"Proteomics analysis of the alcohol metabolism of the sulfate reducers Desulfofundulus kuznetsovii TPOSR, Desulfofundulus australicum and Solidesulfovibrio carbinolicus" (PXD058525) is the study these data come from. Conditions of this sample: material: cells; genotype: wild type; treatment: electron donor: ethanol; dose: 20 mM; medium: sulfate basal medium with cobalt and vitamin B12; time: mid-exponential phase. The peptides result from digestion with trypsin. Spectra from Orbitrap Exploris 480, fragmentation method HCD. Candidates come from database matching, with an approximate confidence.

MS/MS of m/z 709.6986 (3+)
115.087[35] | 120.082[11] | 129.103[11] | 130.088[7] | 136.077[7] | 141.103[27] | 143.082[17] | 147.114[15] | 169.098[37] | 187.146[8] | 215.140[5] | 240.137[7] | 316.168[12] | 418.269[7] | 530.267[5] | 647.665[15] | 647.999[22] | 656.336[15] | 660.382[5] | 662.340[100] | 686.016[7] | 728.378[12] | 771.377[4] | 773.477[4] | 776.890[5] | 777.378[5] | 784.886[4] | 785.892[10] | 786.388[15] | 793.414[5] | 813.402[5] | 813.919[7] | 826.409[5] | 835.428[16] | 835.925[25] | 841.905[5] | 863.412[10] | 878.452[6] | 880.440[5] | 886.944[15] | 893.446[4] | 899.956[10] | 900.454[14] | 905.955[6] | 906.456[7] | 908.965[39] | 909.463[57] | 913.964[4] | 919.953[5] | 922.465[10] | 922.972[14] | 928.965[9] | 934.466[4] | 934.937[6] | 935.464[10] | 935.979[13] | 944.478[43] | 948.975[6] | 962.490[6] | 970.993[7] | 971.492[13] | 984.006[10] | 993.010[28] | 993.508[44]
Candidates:
1. AAPAFVDQSTSIQLLETGIK with a calcium ion in place of two protons (+37.947 Da); the site is not settled (prob. 40%)
Neutral mass: 2126.074 Da
Fragment ions:
115.087[35] = a(2) | 120.082[11] = F immonium | 129.103[11] = y(1)-H2O | 130.088[7] = y(1)-NH3 | 136.077[7] = n/a | 141.103[27] = n/a | 143.082[17] = b(2) | 147.114[15] = y(1) | 169.098[37] = n/a | 187.146[8] = n/a | 215.140[5] = n/a | 240.137[7] = b(3) | 316.168[12] = internal-PAF | 418.269[7] = y(4) | 530.267[5] = n/a | 647.665[15] = n/a | 647.999[22] = n/a | 656.336[15] = n/a | 660.382[5] = n/a | 662.340[100] = y(18)(3+) | 686.016[7] = y(19)(3+) | 728.378[12] = n/a | 771.377[4] = n/a | 773.477[4] = y(7) | 776.890[5] = y(14)-H2O(2+) | 777.378[5] = y(14)-NH3(2+) | 784.886[4] = n/a | 785.892[10] = y(14)(2+) | 786.388[15] = y(14)(2+) M+1 | 793.414[5] = n/a | 813.402[5] = n/a | 813.919[7] = n/a | 826.409[5] = y(15)-H2O(2+) | 835.428[16] = y(15)(2+) | 835.925[25] = y(15)(2+) M+1 | 841.905[5] = n/a | 863.412[10] = n/a | 878.452[6] = n/a | 880.440[5] = n/a | 886.944[15] = n/a | 893.446[4] = n/a | 899.956[10] = y(16)-H2O(2+) | 900.454[14] = y(16)-NH3(2+) | 905.955[6] = n/a | 906.456[7] = n/a | 908.965[39] = y(16)(2+) | 909.463[57] = y(16)(2+) M+1 | 913.964[4] = n/a | 919.953[5] = n/a | 922.465[10] = n/a | 922.972[14] = n/a | 928.965[9] = n/a | 934.466[4] = n/a | 934.937[6] = n/a | 935.464[10] = y(17)-H2O(2+) | 935.979[13] = y(17)-NH3(2+) | 944.478[43] = y(17)(2+) | 948.975[6] = n/a | 962.490[6] = n/a | 970.993[7] = n/a | 971.492[13] = n/a | 984.006[10] = y(18)-H2O(2+) | 993.010[28] = y(18)(2+) | 993.508[44] = y(18)(2+) M+1